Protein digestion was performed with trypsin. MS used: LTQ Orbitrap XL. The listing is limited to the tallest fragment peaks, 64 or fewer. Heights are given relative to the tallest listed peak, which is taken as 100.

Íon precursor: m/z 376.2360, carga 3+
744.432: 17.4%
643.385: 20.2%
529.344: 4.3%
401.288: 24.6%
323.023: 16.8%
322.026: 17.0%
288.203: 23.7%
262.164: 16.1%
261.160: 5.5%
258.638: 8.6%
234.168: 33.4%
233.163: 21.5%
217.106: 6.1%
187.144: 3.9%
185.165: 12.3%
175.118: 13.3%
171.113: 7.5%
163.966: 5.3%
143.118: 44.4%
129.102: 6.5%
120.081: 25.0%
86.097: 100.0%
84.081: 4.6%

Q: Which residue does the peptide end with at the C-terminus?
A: R, that is, arginine.

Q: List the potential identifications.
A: GLVLTGGGALLR, probability 99%

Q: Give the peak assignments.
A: 86.097 [imm(L/I)]; 143.118 [a2]; 171.113 [b2]; 175.118 [y1]; 288.203 [y2]; 401.288 [y3]; 529.344 [y5]; 643.385 [y7]; 744.432 [y8]